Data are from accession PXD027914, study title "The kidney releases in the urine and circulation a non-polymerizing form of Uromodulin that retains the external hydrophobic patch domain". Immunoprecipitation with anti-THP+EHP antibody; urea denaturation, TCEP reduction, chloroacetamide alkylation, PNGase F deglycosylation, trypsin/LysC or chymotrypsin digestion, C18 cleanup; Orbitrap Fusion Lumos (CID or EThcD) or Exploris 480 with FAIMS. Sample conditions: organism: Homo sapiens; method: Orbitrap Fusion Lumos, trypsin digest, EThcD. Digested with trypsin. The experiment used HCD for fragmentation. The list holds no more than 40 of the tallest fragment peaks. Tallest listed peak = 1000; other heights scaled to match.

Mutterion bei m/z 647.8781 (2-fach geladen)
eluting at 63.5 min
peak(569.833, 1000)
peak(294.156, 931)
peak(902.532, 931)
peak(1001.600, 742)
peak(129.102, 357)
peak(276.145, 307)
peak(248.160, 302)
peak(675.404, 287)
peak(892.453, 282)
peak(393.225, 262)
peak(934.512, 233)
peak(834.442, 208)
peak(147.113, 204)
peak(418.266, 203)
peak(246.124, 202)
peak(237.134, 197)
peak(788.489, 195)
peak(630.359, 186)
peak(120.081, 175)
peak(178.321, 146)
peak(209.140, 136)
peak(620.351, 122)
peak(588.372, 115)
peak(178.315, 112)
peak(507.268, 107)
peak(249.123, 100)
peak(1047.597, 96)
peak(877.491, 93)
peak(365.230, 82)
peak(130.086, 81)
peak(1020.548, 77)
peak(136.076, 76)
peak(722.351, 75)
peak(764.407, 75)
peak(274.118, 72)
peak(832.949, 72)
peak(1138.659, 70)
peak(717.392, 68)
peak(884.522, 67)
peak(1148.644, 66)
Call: GVHVNLSGIGLTK, probability 0.99
Molecular formula: C57H99N17O17; Calculated monoisotopic mass: 1293.7405 Da; Share of listed intensity explained: 80%; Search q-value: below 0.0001
Assignments: 129.102 a2, 130.086 y1-NH3, 147.113 y1, 209.140 internal-VH-CO, 237.134 internal-VH, 248.160 y2, 276.145 b3-H2O, 294.156 b3, 365.230 a4, 393.225 b4, 418.266 y4, 507.268 b5, 569.833 y11^2, 588.372 y6, 620.351 b6, 675.404 y7, 764.407 b8, 788.489 y8, 877.491 b9, 884.522 y9-H2O, 902.532 y9, 934.512 b10, 1001.600 y10, 1047.597 b11, 1138.659 y11, 1148.644 b12